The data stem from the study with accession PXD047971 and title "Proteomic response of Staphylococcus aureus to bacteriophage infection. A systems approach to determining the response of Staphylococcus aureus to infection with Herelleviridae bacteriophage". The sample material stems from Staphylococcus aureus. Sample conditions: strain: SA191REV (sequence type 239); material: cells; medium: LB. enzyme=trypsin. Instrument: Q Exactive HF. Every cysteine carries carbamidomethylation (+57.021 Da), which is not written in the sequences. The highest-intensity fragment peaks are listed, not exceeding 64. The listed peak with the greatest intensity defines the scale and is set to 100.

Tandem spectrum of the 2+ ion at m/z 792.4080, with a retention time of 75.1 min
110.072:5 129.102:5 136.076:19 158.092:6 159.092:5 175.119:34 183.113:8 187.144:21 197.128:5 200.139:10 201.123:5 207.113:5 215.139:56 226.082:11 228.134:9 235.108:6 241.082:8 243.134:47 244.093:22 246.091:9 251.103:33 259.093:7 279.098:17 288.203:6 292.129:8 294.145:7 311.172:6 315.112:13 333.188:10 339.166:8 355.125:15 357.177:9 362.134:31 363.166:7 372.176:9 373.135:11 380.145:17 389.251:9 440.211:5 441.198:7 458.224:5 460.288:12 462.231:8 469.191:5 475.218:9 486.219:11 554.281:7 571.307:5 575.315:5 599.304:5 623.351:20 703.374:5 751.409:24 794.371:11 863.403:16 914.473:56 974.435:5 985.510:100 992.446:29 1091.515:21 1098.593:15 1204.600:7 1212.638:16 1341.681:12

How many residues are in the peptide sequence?
The peptide is 13 residues long.

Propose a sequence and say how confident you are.
LEENIAYQYATIR, very strong

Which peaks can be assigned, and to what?
136.076	imm(Y)
158.092	y1-NH3+
175.119	y1+
200.139	int(NI-CO)
207.113	int(AY-CO)
215.139	a2+
226.082	int(EN-H2O)
228.134	int(NI)
235.108	int(AY)
241.082	int(EE-H2O)
243.134	b2+
244.093	int(EN)
259.093	int(EE)
288.203	y2+
292.129	int(YQ)
339.166	int(ENI-H2O)
355.125	int(EEN-H2O)
357.177	int(ENI)
363.166	int(AYQ)
372.176	b3+
373.135	int(EEN)
389.251	y3+
458.224	a4+
460.288	y4+
469.191	b4-NH3+
486.219	b4+
571.307	a5+
599.304	b5+
623.351	y5+
751.409	y6+
914.473	y7+
985.510	y8+
1098.593	y9+
1212.638	y10+
1341.681	y11+
Probable second peptide in the scan: DYTLVECQLETGR/2 at m/z 792.37, with b2+ 279.098, y3+ 333.188, b3+ 380.145, y4+ 462.231, y5+ 575.315, y6+ 703.374, y7+ 863.403, y8+ 992.446, y9+ 1091.515, y10+ 1204.600